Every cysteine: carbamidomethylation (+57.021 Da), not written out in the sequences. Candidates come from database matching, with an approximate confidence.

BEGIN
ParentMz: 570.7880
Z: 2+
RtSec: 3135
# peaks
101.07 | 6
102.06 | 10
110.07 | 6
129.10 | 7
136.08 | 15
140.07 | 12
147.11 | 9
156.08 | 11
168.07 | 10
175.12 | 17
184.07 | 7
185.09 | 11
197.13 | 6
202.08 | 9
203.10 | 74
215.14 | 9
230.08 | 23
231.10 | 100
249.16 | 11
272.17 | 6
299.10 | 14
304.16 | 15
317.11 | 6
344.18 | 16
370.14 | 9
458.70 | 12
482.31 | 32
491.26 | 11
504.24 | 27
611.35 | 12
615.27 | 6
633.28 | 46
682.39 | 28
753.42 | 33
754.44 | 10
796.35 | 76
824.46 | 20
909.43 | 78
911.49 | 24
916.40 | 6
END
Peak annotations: 102.06 immonium E; 175.12 y1; 202.08 a2; 230.08 b2; 272.17 y2; 299.10 b3-H2O; 317.11 b3; 370.14 b4-H2O; 482.31 y4; 611.35 y5; 682.39 y6; 753.42 y7; 824.46 y8; 911.49 y9
Match: NDSAAAEPLPR
Reliability: very strong
Mods: none
Molecular formula: C47H77N15O18
Calculated monoisotopic mass: 1139.5571 Da
Precursor error: +3.8 ppm
Intensity explained: 29%
Cleavages seen: 8 of 10
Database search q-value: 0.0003
Order taken from the database: N1-D2, P8-L9

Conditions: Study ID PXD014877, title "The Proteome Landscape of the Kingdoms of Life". Experimental condition: organism: Gallus gallus; fraction: high-pH fraction 7. The protease here was trypsin. Acquired on Q Exactive with HCD.